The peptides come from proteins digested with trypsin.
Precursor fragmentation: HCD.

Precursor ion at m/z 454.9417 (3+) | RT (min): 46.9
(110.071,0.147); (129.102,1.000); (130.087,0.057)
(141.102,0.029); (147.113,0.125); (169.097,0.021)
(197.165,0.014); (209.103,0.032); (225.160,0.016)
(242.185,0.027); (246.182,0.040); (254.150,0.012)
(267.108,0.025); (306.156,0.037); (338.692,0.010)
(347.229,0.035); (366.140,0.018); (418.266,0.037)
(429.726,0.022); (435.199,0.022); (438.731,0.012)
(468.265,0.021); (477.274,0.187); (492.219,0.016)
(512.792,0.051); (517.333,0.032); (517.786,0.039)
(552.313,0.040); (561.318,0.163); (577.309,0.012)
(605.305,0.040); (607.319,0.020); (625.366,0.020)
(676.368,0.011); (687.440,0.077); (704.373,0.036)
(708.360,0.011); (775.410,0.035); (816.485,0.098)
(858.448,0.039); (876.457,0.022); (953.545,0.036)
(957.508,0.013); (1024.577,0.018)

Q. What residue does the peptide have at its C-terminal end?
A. Lysine, K.

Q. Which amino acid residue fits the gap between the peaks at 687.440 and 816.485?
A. The observed gap, 129.045, agrees with the residue mass of glutamate (E), 129.043.

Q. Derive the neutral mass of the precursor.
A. 1361.803 Da, the result of (m/z minus 1.00728) times 3.

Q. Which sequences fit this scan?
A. LKPAHEGLVATVK
Estimated confidence: 99%

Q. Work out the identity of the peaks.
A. y1 147.113, y2 246.182, y3 347.229, y4 418.266, y5 517.333, y7 687.440, y8 816.485, y9 953.545, y9^2 477.274, y10 1024.577, y10^2 512.792, y11^2 561.318, y12^2 625.366, b2 242.185, b6^2 338.692, y1-H2O 129.102, y1-NH3 130.087, y9-H2O^2 468.265, y11-H2O^2 552.313, b2-NH3 225.160, int PA-CO 141.102, int PA 169.097, int AH 209.103, int HE 267.108, int PAH 306.156, int PAHE 435.199, int PAHEG 492.219, int PAHEGL 605.305, imm H 110.071

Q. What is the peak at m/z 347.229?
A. Peak m/z 347.229 -> y3: the last 3 residues (TVK), charge 1+.

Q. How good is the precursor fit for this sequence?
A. Taking 454.9416 as the calculated m/z, the error equals +0.1 ppm.